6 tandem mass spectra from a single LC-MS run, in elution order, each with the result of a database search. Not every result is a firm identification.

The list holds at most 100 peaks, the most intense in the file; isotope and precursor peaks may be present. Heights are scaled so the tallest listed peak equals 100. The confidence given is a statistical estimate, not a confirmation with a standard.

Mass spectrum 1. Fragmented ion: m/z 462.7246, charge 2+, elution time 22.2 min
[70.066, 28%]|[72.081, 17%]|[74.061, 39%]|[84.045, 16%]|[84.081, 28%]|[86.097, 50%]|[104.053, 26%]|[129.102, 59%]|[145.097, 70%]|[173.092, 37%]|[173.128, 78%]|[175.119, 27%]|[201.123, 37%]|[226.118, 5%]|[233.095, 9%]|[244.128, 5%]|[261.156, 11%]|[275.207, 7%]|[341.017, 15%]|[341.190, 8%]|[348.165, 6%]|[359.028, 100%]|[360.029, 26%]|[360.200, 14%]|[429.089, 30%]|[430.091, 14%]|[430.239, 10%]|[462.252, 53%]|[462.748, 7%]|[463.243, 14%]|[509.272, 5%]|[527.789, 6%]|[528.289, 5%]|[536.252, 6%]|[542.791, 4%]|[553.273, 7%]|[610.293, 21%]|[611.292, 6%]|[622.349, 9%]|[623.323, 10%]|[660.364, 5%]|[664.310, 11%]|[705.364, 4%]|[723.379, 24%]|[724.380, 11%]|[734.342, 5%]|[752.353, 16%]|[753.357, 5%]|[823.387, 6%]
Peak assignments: a1 at 74.061 | immonium E-H2O at 84.045 | immonium K-NH3 at 84.081 | y1-H2O at 129.102 | a2 at 145.097 | b2 at 173.092 | y2-NH3 at 244.128 | y2 at 261.156 | y4 at 509.272 | y5 at 623.323 | y6-H2O at 734.342 | y6 at 752.353 | y6 M+1 at 753.357 | y7 at 823.387
First choice: TAENTFNK (0.99)
Intensity explained: 31%
Bonds covered: 5 of 7
Taxon: Mus musculus
Order not fixed by the main ion series: T5-F6, N7-K8

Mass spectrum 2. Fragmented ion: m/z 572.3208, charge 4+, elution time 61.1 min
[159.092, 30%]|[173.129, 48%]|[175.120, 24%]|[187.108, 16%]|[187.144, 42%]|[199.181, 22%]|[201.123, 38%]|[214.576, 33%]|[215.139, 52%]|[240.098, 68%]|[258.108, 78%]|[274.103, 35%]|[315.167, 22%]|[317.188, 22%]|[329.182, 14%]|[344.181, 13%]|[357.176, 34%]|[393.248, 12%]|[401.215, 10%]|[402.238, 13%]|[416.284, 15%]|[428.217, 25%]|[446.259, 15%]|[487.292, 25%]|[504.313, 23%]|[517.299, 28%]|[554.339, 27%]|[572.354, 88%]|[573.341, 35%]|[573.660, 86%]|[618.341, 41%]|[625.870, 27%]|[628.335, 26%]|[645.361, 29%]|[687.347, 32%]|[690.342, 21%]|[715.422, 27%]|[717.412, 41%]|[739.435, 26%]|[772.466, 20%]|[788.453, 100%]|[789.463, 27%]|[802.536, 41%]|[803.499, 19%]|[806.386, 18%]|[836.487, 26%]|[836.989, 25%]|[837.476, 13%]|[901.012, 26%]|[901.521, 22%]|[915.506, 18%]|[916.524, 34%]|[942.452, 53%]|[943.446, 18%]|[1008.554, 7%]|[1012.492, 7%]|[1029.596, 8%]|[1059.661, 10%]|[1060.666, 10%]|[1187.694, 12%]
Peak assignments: a2 at 187.144 | b2 at 215.139 | y3 at 393.248 | y4-NH3 at 504.313 | y12(2+) at 715.422 | y14(2+) at 836.487 | y14(2+) M+1 at 836.989 | y15(2+) at 901.012 | y15(2+) M+1 at 901.521 | y9 at 1059.661 | y9 M+1 at 1060.666
First choice: LTGDVEELEIQEKPALKVFK (0.90)
Intensity explained: 15%
Bonds covered: 6 of 19
Taxon: Mus musculus
Order not fixed by the main ion series: L1-T2, G3-V5, E7-L8, E9-Q11, E12-K17, V18-K20

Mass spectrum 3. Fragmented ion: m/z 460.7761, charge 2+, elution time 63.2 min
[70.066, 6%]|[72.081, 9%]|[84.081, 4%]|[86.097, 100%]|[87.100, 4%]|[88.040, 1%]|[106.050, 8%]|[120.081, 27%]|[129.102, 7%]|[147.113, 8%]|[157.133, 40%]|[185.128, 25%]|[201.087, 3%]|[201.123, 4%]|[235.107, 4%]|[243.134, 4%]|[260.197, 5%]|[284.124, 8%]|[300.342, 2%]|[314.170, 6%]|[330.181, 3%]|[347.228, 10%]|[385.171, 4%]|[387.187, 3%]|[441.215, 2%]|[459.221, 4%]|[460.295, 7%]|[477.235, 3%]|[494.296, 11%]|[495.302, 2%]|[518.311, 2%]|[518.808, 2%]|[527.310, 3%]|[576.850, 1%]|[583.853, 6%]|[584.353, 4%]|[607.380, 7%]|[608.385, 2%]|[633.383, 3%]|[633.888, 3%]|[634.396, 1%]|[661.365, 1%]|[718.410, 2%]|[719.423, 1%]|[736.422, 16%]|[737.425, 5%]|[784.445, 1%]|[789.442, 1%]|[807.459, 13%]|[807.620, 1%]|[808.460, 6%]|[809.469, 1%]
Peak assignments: immonium K-NH3 at 84.081 | immonium L/I at 86.097 | immonium L/I M+1 at 87.100 | immonium F at 120.081 | y1-H2O at 129.102 | y1 at 147.113 | a2 at 157.133 | b2 at 185.128 | internal-AE at 201.087 | internal-SL at 201.123 | internal-FS at 235.107 | internal-EI at 243.134 | y2 at 260.197 | b3 at 314.170 | y3 at 347.228 | internal-EIFS at 477.235 | y4 at 494.296 | y4 M+1 at 495.302 | y5 at 607.380 | y5 M+1 at 608.385 | y6-H2O at 718.410 | y6 at 736.422 | y6 M+1 at 737.425 | y7-H2O at 789.442 | y7 at 807.459 | y7 M+1 at 808.460 | y7 M+2 at 809.469
First choice: LAEIFSLK (0.99)
Intensity explained: 79%
Bonds covered: 7 of 7
Taxon: Mus musculus
Order not fixed by the main ion series: none

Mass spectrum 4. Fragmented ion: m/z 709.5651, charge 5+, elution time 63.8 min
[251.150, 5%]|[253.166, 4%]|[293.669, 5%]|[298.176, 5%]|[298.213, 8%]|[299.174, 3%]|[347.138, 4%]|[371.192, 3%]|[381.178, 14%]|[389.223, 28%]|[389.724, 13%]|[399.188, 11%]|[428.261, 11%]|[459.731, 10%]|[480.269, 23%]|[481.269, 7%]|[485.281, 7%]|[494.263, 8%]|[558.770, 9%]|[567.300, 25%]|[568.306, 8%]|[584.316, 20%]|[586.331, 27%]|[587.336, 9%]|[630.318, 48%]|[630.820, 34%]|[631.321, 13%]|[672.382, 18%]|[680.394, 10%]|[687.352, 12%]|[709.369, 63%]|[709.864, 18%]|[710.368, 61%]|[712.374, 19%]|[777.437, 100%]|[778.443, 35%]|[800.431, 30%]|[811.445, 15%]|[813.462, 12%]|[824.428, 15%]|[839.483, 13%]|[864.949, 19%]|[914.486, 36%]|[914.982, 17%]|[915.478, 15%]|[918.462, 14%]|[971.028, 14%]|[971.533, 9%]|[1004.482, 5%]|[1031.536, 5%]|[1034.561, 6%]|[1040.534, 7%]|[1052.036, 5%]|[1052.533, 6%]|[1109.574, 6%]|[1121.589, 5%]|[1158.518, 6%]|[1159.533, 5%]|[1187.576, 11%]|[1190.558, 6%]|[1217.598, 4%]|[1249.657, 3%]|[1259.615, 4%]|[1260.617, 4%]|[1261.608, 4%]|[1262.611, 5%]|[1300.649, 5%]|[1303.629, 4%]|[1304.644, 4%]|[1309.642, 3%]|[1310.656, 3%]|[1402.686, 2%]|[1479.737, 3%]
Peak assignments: internal-SLP at 298.176 | internal-ALGG at 299.174 | y7(2+) at 389.223 | y7(2+) M+1 at 389.724 | b4-H2O at 399.188 | y4 at 480.269 | y4 M+1 at 481.269 | y15(3+) at 494.263 | y5 at 567.300 | y5 M+1 at 568.306 | y6 at 680.394 | y14(2+) at 712.374 | y7 at 777.437 | y7 M+1 at 778.443 | b16-H2O(2+) at 824.428 | y10 at 1034.561 | b23-H2O(2+) at 1052.036 | b23-H2O(2+) M+1 at 1052.533 | y11 at 1121.589 | b12-H2O at 1309.642 | b12-H2O M+1 at 1310.656 | b14-H2O at 1479.737
First choice: ESLSLPSHPLEHLGPALGGGGGGNTSSSGLPLSPAHR (0.60)

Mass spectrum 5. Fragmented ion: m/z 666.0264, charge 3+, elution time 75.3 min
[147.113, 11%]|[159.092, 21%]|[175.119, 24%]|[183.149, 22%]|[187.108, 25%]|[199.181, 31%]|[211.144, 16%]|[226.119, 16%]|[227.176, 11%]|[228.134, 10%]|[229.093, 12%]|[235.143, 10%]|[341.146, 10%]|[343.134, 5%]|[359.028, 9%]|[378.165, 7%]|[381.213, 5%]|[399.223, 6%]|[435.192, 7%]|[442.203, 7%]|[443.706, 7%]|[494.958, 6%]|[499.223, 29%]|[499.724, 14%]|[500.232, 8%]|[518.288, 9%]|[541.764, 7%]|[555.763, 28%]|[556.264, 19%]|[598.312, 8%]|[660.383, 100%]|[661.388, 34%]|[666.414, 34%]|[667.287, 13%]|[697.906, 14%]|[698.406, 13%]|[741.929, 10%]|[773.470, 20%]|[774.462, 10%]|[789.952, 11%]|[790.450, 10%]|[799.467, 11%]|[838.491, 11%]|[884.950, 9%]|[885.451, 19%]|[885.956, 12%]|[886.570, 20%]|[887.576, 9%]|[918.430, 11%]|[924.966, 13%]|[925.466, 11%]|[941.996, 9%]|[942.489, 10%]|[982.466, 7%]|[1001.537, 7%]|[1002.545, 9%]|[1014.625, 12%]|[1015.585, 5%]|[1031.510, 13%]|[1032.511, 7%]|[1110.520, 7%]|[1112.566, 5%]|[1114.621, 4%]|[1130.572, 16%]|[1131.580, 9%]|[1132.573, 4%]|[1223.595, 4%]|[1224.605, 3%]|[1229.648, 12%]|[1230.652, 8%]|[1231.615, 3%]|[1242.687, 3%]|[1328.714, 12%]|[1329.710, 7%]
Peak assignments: y1 at 175.119 | a2 at 183.149 | b2 at 211.144 | internal-PQD at 341.146 | internal-DVY at 378.165 | b9(2+) at 555.763 | b9(2+) M+1 at 556.264 | y5 at 660.383 | y5 M+1 at 661.388 | y6 at 773.470 | y14-NH3(2+) at 884.950 | y14-NH3(2+) M+1 at 885.451 | y14-NH3(2+) M+2 at 885.956 | y15(2+) at 941.996 | y15(2+) M+1 at 942.489 | b8 at 982.466 | y8 at 1014.625 | b9 at 1110.520 | b10 at 1223.595 | b10 M+1 at 1224.605
First choice: LPQDVYEHQLIPLFQR (0.90)
Intensity explained: 38%
Bonds covered: 7 of 15
Taxon: Mus musculus
Order not fixed by the main ion series: Q3-H8, P12-Q15

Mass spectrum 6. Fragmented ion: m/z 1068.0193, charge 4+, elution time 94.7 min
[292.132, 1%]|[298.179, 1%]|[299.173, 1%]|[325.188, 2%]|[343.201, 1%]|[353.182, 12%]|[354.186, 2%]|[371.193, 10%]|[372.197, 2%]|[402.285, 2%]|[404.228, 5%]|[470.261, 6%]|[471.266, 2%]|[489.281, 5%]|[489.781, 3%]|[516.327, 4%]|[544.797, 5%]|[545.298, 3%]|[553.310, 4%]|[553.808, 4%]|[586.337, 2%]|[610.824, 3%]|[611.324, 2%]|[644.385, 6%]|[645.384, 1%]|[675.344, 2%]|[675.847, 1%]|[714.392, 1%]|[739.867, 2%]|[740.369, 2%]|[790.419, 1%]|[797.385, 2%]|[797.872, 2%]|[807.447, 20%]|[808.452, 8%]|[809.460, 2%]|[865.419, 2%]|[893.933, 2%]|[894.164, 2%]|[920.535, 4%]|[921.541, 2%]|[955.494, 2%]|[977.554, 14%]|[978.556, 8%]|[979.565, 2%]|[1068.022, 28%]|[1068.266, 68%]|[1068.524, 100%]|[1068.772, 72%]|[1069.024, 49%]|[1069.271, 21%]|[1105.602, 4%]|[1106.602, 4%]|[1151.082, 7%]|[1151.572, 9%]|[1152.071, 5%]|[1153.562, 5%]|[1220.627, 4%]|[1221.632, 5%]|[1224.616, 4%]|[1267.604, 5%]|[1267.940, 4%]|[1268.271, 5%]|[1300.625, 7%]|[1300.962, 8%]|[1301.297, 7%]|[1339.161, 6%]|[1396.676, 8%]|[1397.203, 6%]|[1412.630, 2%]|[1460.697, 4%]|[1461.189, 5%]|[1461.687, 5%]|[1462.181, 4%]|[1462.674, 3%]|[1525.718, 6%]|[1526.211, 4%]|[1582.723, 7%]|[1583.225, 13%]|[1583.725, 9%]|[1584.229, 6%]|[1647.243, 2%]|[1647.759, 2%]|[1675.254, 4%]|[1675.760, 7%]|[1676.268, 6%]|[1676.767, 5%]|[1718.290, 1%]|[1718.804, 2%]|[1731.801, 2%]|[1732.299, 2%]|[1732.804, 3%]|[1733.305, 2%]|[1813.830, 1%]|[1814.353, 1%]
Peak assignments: internal-YQ at 292.132 | internal-QGI at 299.173 | a4 at 343.201 | b4-H2O at 353.182 | b4-H2O M+1 at 354.186 | b4 at 371.193 | b4 M+1 at 372.197 | y3 at 402.285 | y6(2+) at 404.228 | b5 at 470.261 | b5 M+1 at 471.266 | y8(2+) at 489.281 | y8(2+) M+1 at 489.781 | y4 at 516.327 | y9-NH3(2+) at 544.797 | y9-NH3(2+) M+1 at 545.298 | y9(2+) at 553.310 | y9(2+) M+1 at 553.808 | y10(2+) at 610.824 | y10(2+) M+1 at 611.324 | y5 at 644.385 | y5 M+1 at 645.384 | y11(2+) at 675.344 | y11(2+) M+1 at 675.847 | y12(2+) at 739.867 | y12(2+) M+1 at 740.369 | y6-NH3 at 790.419 | y13(2+) at 797.385 | y6 at 807.447 | y6 M+1 at 808.452 | y6 M+2 at 809.460 | y7 at 920.535 | y7 M+1 at 921.541 | b17(2+) at 955.494 | y8 at 977.554 | y8 M+1 at 978.556 | y8 M+2 at 979.565 | precursor(4+) at 1068.022 | precursor(4+) M+1 at 1068.266 | precursor(4+) M+2 at 1068.524 | precursor(4+) M+3 at 1068.772 | y9 at 1105.602 | y9 M+1 at 1106.602 | b20(2+) at 1151.082 | y10 at 1220.627 | y10 M+1 at 1221.632 | b21(2+) at 1224.616 | b25(2+) at 1460.697 | b25(2+) M+1 at 1461.189 | b25(2+) M+2 at 1461.687 | b25(2+) M+3 at 1462.181 | b27(2+) at 1582.723 | b27(2+) M+1 at 1583.225 | b27(2+) M+2 at 1583.725 | b27(2+) M+3 at 1584.229 | b29(2+) at 1675.254 | b29(2+) M+1 at 1675.760 | b29(2+) M+2 at 1676.268 | b29(2+) M+3 at 1676.767 | b30(2+) at 1731.801 | b30(2+) M+1 at 1732.299 | b30(2+) M+2 at 1732.804 | b30(2+) M+3 at 1733.305
First choice: (ac)-AGTVVLDDVELREAQRDYLDFLDDEEDQGIYQNKVR (0.90)
Intensity explained: 74%
Bonds covered: 16 of 35
Taxon: Mus musculus
Order not fixed by the main ion series: A1-V4, L6-D17, Y18-D20, L22-D23, K34-R36

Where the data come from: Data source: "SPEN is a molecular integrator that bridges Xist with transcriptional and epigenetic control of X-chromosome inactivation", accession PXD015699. This sample is of Mus musculus origin. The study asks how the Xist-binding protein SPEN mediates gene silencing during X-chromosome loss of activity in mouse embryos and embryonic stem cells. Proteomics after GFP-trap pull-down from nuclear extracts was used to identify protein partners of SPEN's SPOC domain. Recorded for this sample: material: nuclear extract; extract: GFP-trap immunoprecipitate. For digestion, trypsin was used. MS/MS on Q Exactive HF-X, fragmentation by HCD.